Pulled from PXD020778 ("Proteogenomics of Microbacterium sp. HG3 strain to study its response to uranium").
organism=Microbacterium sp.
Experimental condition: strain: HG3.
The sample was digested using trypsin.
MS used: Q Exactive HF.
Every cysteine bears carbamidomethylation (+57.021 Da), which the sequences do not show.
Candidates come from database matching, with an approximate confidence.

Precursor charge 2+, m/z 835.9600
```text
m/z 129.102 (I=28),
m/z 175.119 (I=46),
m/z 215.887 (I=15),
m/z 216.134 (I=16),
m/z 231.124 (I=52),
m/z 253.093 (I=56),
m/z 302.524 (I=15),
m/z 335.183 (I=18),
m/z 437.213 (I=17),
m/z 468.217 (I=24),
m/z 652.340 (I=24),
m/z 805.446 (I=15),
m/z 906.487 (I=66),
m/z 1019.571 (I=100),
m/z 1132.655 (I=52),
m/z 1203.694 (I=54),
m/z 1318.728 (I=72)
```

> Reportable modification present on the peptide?
No, none.

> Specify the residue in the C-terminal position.
Arginine (R).

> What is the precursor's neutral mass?
From (m/z − 1.00728) × 2 we get 1669.905 Da.

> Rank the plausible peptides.
SKHDAILTTVETTVR
Confidence: very strong

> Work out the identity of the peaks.
1019.571 -> y9+, 1318.728 -> y12+, 906.487 -> y8+, 253.093 -> HD internal, 1203.694 -> y11+, 1132.655 -> y10+, 175.119 -> y1+, 468.217 -> b4+, 652.340 -> b6+, 335.183 -> b3-H2O+, 437.213 -> HDAI internal, 216.134 -> b2+, 805.446 -> y7+

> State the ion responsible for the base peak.
The peak at m/z 1019.571 is assigned to y9+, which represents the last 9 residues (LTTVETTVR), charge 1+.

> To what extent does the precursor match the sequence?
That is an error of +3.3 ppm, since the calculated m/z is 835.9572.

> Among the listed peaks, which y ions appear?
y1, y7, y8, y9, y10, y11 and y12.